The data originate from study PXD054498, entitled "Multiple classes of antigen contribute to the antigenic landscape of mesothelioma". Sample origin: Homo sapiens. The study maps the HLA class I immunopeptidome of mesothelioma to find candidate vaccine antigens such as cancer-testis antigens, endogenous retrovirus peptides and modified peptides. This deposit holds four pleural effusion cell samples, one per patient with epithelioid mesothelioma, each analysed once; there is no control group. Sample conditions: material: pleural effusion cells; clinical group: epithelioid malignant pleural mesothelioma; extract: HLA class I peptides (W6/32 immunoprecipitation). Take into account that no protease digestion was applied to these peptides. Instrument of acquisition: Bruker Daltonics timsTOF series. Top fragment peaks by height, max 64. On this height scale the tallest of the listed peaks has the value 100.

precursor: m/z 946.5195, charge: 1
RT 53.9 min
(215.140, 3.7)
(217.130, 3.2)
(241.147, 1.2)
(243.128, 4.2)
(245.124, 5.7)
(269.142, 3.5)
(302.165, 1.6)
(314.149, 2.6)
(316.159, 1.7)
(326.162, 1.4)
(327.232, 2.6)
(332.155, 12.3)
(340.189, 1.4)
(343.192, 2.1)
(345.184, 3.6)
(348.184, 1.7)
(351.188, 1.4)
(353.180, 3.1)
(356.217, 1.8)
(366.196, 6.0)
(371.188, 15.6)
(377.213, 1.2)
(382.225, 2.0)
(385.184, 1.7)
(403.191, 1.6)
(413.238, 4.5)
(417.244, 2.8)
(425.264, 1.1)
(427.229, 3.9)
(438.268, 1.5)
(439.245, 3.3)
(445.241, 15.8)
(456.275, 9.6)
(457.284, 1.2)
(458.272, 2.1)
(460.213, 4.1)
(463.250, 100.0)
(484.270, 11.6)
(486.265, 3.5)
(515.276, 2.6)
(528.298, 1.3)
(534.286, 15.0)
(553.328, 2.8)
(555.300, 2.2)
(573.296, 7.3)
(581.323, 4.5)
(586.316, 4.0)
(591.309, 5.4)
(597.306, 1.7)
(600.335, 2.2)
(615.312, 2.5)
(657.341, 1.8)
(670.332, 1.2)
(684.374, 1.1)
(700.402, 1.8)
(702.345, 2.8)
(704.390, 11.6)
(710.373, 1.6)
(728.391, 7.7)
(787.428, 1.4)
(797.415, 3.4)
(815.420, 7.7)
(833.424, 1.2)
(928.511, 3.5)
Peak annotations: 366.196: y3; 463.250: y4; 534.286: y5; 591.309: y6; 704.390: y7; 833.424: y8; 243.128: b2; 356.217: b3; 413.238: b4; 484.270: b5; 581.323: b6; 728.391: b7; 815.420: b8; 348.184: y3-H2O; 445.241: y4-H2O; 573.296: y6-H2O; 710.373: b7-H2O; 797.415: b8-H2O; 215.140: a2; 456.275: a5; 553.328: a6; 700.402: a7; 787.428: a8; 928.511: prec-H2O; 217.130: internal PF-CO; 245.124: internal PF; 314.149: internal PFS-H2O; 316.159: internal APF; 332.155: internal PFS; 371.188: internal EIGA; 403.191: internal APFS; 457.284: a5 isotope
Suggested sequence: IEIGAPFSL
Chance of being right: 99%
PTMs: none; Molecular formula: C45H71N9O13; Monoisotopic mass: 945.5171 Da; Protein's organism: Homo sapiens; Precursor neutral mass: 945.512 Da